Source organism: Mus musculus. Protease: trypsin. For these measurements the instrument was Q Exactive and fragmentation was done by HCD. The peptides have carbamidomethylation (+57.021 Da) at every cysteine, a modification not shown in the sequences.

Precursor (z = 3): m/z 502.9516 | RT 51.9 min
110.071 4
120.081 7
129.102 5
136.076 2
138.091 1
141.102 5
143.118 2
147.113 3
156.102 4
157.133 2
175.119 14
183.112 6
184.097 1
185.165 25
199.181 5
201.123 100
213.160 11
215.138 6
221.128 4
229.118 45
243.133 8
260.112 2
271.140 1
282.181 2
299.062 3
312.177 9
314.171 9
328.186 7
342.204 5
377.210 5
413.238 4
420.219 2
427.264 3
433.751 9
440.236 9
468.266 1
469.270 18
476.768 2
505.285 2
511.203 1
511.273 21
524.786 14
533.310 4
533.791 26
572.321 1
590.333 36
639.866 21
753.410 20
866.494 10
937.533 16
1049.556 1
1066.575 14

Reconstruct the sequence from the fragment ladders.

A precursor at m/z 502.9516 with charge 3+ means a neutral mass of 1505.833 Da.

y ladder, starting at 19.018 for water plus a proton, read from the C-terminus:
y1 175.119: +156.101 = R
y2 312.177: +137.058 = H
y3 440.236: +128.059 = Q
y4 511.273: +71.037 = A
y ion 753.410: +242.137 = a gap (could be E + L/I, or K + N, in either order)
y ion 866.494: +113.084 = L/I
y ion 937.533: +71.039 = A
y ion 1066.575: +129.042 = E
Step from the final y ion to the whole peptide (MH+): 440.27 = a gap that this step does not resolve

b series, read from the N-terminus, beginning at a proton (1.007):
b2 229.118: +228.111 = a gap (could be D + L/I, or E + V, or M + P, in either order)
b3 328.186: +99.068 = V

Between the cleavages of b 328.186 and y 1066.575, by the precursor mass: 113.09 = L/I

From these steps alone: {228.111}VLEAL{242.137}AQHR. Leu and Ile weigh the same, so both are written L.

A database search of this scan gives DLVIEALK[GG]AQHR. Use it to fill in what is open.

DL weighs 228.111, for the gap of 228.111.
K[GG] weighs 242.138, for the gap of 242.137.
Calculated mass 1505.831 Da; observed 1505.833 Da.

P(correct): 99%
Fragment ions:
175.119: y1+
312.177: y2+
440.236: y3+
511.273: y4+
753.410: y5+
377.210: y5++
866.494: y6+
433.751: y6++
937.533: y7+
469.270: y7++
1066.575: y8+
533.791: y8++
590.333: y9++
639.866: y10++
229.118: b2+
328.186: b3+
1049.556: y8-NH3+
524.786: y8-H2O++
201.123: a2+
185.165: internal-LV-CO
213.160: internal-LV
215.138: internal-IE-CO
243.133: internal-IE
314.171: internal-IEA
342.204: internal-VIE
413.238: internal-VIEA
427.264: internal-ALK[GG]
110.071: immonium H